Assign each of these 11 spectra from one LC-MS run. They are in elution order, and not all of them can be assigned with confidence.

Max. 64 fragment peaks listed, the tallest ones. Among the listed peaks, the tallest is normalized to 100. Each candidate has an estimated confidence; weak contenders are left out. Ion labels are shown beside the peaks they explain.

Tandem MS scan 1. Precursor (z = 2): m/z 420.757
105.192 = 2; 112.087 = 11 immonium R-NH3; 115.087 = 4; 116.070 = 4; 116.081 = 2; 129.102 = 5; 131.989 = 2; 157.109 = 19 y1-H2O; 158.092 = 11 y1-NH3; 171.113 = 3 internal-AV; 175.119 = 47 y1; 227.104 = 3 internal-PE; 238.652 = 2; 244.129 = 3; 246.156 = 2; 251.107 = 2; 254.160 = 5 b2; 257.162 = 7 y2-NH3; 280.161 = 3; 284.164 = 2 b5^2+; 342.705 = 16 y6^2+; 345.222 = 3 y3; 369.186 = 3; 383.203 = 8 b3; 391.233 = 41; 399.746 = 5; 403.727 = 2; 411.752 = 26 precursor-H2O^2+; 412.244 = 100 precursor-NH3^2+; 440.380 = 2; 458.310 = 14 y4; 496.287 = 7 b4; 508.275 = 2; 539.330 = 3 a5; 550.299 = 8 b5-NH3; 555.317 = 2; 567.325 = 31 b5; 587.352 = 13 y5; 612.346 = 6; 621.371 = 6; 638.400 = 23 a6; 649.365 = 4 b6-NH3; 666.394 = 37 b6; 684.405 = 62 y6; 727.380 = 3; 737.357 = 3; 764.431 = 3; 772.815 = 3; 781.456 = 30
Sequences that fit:
1) RPELAVR (confidence 0.95)
Measured neutral mass: 839.499 Da

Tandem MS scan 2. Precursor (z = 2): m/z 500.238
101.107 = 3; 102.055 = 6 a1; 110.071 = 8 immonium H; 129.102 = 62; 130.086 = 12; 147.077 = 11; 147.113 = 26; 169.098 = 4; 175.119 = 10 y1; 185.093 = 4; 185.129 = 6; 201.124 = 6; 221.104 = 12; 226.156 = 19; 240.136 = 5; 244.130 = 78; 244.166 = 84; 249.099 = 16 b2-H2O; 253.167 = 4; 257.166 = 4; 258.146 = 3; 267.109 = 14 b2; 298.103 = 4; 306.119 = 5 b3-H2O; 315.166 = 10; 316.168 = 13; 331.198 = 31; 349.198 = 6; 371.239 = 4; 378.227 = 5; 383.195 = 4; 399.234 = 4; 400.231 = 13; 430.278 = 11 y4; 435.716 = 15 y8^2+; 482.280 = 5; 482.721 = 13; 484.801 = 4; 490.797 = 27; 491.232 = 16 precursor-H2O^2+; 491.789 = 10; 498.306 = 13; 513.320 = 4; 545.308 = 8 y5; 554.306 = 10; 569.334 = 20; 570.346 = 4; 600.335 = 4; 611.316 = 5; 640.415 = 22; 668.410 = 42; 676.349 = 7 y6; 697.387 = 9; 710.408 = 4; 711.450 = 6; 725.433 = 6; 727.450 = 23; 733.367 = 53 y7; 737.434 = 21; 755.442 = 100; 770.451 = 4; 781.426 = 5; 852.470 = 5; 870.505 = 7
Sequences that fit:
1) EHGMDAAIR (confidence 0.95)
Measured neutral mass: 998.461 Da

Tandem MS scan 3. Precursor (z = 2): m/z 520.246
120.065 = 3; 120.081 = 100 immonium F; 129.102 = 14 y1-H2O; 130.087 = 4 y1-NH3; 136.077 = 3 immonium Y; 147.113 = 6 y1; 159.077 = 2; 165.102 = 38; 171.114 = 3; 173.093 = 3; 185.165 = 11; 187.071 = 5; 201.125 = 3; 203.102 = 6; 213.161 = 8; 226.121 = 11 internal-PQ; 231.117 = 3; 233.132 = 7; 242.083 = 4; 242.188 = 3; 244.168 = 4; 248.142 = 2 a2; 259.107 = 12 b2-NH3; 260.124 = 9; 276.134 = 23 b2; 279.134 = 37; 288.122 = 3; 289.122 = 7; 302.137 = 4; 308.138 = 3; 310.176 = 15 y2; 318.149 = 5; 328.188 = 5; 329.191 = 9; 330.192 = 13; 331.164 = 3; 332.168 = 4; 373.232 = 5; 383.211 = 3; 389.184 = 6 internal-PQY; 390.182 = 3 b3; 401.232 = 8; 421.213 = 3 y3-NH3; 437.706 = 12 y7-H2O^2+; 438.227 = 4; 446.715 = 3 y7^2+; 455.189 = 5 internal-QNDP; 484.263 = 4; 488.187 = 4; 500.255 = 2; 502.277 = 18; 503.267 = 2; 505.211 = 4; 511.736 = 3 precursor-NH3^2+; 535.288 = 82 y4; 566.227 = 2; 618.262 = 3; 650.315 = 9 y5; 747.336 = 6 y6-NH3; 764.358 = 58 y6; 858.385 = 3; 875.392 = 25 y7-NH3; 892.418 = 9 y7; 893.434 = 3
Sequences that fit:
1) FQNDPQYK (confidence 0.99)
Measured neutral mass: 1038.477 Da

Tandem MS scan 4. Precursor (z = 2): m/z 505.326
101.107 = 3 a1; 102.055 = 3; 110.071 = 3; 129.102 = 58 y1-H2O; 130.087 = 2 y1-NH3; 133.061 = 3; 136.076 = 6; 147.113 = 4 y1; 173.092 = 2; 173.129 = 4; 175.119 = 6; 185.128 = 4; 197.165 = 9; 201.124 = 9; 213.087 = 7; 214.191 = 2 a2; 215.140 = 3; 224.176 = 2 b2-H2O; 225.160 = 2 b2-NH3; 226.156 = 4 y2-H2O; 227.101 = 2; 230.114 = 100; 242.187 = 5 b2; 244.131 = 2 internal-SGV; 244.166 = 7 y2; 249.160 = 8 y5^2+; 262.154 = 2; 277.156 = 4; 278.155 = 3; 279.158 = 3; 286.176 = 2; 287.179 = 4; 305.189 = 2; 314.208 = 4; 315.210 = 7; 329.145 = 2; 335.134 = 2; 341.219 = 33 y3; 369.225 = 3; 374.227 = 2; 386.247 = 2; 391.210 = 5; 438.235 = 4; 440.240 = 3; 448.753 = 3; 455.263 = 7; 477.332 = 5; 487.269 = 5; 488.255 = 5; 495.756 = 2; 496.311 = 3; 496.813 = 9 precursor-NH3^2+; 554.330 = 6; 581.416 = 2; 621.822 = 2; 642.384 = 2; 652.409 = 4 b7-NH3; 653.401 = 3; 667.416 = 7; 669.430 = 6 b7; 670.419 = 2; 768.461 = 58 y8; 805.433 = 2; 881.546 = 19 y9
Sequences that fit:
1) KLLASGVPPK (confidence 0.90)
Measured neutral mass: 1008.637 Da

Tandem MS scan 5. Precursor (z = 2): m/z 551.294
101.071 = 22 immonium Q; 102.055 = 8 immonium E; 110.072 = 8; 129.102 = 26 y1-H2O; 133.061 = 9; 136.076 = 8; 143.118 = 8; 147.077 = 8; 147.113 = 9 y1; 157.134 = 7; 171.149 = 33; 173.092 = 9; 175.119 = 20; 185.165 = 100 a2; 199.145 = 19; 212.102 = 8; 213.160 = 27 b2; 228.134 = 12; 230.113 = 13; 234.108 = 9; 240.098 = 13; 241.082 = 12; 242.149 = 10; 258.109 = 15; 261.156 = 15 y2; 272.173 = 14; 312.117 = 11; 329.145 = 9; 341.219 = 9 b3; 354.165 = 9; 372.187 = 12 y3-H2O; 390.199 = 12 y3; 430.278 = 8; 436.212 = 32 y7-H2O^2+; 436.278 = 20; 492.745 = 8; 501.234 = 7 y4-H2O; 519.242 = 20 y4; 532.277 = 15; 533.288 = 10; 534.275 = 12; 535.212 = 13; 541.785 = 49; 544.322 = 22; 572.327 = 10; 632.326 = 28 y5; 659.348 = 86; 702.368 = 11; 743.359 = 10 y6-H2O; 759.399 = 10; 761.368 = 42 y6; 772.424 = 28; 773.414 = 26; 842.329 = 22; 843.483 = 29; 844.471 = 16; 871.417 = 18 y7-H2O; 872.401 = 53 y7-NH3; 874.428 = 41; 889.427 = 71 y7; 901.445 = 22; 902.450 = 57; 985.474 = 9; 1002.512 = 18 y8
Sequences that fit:
1) VIQELEENK (confidence 0.99)
Measured neutral mass: 1100.573 Da

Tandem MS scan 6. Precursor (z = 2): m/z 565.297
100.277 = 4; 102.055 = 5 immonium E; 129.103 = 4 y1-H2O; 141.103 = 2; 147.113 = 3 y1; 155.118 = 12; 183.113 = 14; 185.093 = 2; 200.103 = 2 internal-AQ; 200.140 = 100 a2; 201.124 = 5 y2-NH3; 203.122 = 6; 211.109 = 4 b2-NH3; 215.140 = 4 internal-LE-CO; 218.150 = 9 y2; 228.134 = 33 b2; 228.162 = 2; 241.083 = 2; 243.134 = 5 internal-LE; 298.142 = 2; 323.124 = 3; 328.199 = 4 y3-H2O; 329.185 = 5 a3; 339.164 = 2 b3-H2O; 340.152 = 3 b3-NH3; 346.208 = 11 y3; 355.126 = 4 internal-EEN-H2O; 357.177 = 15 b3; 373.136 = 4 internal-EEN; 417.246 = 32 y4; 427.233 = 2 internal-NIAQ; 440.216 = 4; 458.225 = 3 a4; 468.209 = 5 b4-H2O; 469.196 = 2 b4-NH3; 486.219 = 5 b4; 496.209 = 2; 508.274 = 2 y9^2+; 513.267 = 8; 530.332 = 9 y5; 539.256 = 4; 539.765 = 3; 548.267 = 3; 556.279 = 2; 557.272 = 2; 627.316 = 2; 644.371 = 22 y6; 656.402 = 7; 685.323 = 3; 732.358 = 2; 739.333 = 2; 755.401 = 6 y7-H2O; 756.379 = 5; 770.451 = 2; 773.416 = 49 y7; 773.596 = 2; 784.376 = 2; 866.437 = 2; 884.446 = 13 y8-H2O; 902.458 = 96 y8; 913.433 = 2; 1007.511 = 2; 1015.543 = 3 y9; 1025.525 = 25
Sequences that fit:
1) NLEENIAQAK (confidence 0.99)
Measured neutral mass: 1128.579 Da

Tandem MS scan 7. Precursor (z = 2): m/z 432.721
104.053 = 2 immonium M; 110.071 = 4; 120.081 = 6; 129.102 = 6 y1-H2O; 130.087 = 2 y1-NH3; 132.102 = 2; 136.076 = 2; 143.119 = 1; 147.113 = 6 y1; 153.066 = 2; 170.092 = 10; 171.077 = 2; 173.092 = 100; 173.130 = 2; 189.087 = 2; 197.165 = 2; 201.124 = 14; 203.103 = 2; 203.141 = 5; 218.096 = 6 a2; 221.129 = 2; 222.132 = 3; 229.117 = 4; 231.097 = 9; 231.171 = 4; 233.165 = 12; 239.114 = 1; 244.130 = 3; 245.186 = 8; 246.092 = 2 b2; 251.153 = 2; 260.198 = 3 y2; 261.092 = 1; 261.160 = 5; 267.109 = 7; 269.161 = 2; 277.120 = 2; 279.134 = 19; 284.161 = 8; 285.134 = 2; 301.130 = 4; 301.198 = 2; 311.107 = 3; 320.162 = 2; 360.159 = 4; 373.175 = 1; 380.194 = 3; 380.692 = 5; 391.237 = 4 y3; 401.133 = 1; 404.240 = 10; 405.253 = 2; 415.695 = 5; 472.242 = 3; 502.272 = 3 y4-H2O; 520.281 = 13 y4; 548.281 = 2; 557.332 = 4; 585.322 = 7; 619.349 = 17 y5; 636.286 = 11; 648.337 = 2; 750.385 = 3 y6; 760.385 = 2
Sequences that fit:
1) NMVEMIK (confidence 0.95)
Measured neutral mass: 863.427 Da

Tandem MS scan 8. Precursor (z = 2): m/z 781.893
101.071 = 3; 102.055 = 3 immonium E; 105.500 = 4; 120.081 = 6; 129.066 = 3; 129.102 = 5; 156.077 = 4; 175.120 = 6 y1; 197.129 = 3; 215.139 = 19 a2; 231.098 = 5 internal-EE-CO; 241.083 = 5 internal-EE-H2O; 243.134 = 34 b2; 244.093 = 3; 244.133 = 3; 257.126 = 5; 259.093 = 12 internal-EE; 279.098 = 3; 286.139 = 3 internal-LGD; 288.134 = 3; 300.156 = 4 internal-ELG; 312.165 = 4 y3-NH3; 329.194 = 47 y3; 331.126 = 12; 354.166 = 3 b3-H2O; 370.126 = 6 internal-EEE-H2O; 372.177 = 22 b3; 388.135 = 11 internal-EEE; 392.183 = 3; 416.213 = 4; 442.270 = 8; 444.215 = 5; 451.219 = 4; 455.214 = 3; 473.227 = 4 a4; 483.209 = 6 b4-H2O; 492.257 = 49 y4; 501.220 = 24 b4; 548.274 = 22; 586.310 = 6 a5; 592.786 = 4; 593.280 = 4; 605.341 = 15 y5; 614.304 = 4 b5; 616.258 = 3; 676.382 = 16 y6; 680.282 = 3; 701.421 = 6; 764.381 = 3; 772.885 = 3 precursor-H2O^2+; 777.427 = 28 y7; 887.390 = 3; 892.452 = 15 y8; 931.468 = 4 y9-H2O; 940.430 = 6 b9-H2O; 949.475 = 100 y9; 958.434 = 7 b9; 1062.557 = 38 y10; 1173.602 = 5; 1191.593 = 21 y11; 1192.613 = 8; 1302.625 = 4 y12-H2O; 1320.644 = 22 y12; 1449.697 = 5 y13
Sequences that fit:
1) IEEELGDTAIYPGR (confidence 0.99)
Measured neutral mass: 1561.771 Da

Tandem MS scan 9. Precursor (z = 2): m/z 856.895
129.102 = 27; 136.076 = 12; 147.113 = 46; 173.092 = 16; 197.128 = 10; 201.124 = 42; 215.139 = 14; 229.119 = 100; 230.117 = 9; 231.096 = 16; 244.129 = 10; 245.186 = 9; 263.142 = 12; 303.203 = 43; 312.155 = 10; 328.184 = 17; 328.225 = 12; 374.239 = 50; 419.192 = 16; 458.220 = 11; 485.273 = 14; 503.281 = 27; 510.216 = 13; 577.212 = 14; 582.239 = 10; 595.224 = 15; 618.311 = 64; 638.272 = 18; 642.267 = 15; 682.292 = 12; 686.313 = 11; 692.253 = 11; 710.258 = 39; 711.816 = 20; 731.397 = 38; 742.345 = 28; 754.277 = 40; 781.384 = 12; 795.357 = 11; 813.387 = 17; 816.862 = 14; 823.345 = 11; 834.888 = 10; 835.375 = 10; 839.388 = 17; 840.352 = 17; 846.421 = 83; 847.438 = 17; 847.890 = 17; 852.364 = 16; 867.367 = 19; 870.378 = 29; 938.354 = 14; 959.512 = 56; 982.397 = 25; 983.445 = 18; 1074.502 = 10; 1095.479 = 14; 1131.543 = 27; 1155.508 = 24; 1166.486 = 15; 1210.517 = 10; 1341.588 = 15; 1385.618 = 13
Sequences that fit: no confident match
Measured neutral mass: 1711.775 Da

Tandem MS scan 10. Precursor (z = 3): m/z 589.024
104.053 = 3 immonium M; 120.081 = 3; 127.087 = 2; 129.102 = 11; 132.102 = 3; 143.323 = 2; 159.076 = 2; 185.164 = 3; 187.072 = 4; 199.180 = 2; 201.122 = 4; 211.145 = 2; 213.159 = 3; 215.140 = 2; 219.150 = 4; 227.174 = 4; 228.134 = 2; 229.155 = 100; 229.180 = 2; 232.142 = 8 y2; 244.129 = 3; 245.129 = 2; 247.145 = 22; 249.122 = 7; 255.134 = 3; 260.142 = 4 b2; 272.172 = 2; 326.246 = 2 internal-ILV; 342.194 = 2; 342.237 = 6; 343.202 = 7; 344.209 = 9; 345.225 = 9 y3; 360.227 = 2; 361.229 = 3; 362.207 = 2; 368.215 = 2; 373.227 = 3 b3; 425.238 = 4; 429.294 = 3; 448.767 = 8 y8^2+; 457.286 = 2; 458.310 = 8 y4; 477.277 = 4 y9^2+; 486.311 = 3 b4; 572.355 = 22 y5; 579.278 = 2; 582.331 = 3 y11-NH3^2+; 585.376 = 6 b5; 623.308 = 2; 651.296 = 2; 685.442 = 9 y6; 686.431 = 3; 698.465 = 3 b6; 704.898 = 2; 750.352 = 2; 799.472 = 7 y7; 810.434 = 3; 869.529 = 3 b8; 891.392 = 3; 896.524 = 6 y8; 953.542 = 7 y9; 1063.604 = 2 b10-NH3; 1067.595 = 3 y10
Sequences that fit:
1) MKILVLNGPNLNLLGR (confidence 0.99)
Measured neutral mass: 1764.050 Da

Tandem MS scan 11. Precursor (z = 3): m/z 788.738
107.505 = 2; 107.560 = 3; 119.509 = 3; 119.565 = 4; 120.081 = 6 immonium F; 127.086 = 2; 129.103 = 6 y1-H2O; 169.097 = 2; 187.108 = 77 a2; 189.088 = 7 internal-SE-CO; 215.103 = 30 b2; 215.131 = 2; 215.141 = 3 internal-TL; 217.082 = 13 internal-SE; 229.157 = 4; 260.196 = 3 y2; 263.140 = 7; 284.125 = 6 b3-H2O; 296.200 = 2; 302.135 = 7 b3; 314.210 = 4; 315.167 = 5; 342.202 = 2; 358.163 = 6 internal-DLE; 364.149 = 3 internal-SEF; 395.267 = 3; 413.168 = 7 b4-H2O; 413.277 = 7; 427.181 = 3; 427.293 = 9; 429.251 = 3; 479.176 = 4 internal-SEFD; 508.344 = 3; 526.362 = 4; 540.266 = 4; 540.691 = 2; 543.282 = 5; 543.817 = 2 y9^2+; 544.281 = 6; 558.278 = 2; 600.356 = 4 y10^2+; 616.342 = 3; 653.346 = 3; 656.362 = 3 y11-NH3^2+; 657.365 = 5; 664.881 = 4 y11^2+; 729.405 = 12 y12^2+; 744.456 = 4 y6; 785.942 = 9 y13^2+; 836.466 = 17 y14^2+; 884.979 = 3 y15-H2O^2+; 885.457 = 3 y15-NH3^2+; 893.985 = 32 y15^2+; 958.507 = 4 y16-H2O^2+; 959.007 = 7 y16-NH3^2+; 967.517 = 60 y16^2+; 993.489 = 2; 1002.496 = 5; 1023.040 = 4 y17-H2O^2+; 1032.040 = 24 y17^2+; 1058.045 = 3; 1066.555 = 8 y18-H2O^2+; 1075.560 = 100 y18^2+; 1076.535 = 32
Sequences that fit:
1) DVSEFDTLEELRADLENKLK (confidence 0.99)
Measured neutral mass: 2363.192 Da

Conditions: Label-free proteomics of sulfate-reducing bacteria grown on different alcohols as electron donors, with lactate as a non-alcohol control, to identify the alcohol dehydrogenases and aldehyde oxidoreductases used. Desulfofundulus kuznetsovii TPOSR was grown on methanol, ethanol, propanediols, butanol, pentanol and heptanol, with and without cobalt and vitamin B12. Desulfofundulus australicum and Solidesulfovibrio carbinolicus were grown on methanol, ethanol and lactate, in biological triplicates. Mid-exponential cells pelleted, sonicated, reduced (DTT), urea-denatured, acrylamide-alkylated, protein aggregation capture on magnetic beads, on-bead trypsin digestion, C8 cleanup; label-free nLC-MS/MS on Orbitrap Exploris 480. Sample details: organism: Desulfofundulus kuznetsovii; strain: TPOSR; material: cells; genotype: wild type; treatment: electron donor: lactate (control); dose: 20 mM; time: mid-exponential phase; setting: 55 °C. Proteolysis: trypsin. How were the spectra acquired? On Orbitrap Exploris 480, using HCD.